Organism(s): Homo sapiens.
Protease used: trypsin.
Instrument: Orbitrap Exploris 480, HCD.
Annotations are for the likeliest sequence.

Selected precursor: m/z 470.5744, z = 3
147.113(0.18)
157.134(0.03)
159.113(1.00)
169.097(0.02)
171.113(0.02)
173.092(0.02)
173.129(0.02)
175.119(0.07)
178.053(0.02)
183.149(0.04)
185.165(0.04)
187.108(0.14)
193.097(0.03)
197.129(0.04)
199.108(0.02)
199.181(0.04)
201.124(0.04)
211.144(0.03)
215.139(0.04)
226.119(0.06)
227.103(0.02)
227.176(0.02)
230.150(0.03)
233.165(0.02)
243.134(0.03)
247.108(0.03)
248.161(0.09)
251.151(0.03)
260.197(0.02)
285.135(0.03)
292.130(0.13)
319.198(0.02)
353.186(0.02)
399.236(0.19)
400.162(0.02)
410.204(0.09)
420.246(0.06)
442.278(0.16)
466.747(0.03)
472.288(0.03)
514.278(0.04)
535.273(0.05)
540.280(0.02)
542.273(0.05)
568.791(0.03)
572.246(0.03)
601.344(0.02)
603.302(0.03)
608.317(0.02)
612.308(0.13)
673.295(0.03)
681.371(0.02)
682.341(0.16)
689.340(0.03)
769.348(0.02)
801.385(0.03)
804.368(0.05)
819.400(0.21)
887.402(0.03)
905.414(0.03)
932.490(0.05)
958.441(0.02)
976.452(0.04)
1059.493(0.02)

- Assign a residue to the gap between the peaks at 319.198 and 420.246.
  The spacing comes out at 101.048. That corresponds to threonine (T), residue mass 101.048.

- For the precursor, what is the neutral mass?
  That works out to 1408.701 Da: (m/z − 1.00728) × 3.

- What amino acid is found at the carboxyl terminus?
  That is lysine (K).

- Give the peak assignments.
  - y1 +K, 147.113
- y2 +T, 248.161
- y3 +A, 319.198
- y4 +T, 420.246
- y5 +D, 535.273
- y6 +F, 682.341
- y7 +H, 819.400
- y7 2+, 410.204
- y8 +L, 932.490
- y8 2+, 466.747
- y9 2+ +F, 540.280
- y10 2+ +G, 568.791
- y11 2+ +S, 612.308
- b2 +SV, 187.108
- y2-H2O, 230.150
- y7-H2O, 801.385
- y11-H2O 2+, 603.302
- b2-H2O, 169.097
- a2, 159.113
- int(TA), 173.092
- int(LH), 251.151
- int(HF), 285.135
- int(SGF), 292.130
- int(HFD), 400.162

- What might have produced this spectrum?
  SVSGFLHFDTATK - near certain

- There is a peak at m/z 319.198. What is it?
  m/z 319.198 is due to y3, that is, the last 3 residues (ATK), charge 1+.

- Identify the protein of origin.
  Nuclear pore complex protein Nup205 (NUP205, Q92621), residues 1165 to 1177.

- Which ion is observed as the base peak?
  That's a2 at m/z 159.113, in other words the first 2 residues (SV), charge 1+, minus CO.

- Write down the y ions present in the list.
  y1, y2, y3, y4, y5, y6, y7, y8, y9, y10 and y11.